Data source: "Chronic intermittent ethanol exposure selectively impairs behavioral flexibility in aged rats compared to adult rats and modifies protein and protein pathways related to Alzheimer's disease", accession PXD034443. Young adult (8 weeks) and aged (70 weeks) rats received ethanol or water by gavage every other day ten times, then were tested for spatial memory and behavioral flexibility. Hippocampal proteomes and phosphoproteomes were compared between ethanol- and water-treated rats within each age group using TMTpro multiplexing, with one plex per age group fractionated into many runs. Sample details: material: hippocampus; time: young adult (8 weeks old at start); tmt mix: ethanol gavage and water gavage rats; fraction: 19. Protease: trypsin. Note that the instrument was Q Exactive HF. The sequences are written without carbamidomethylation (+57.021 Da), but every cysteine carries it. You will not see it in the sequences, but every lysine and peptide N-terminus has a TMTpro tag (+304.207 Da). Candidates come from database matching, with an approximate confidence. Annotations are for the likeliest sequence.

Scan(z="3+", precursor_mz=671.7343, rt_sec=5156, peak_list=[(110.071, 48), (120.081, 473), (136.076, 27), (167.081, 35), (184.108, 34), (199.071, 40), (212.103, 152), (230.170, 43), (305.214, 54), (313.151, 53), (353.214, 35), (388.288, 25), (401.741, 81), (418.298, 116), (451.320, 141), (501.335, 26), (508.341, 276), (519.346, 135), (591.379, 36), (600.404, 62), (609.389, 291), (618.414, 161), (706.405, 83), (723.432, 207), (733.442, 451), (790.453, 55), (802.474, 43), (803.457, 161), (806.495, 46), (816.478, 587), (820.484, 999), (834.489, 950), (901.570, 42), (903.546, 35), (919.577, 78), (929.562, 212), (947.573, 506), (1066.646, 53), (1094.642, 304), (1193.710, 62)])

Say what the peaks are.
451.320 is y1; 508.341 is y2; 609.389 is y3; 723.432 is y4; 820.484 is y5; 418.298 is b1; 519.346 is b2; 618.414 is b3; 733.442 is b4; 834.489 is b5; 947.573 is b6; 1094.642 is b7; 1193.710 is b8; 591.379 is y3-18; 706.405 is y4-17; 353.214 is y4-18(2+); 802.474 is y5-18; 803.457 is y5-17; 401.741 is y5-18(2+); 501.335 is b2-18; 600.404 is b3-18; 816.478 is b5-18; 929.562 is b6-18; 806.495 is a5; 919.577 is a6; 1066.646 is a7; 184.108 is int PN-28; 212.103 is int PN; 313.151 is int PNT; 120.081 is Imm-F; 305.214 is intact tag

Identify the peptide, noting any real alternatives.
LTVDTIFVPNTGK (prob. 99%)

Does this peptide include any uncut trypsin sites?
The peptide contains none.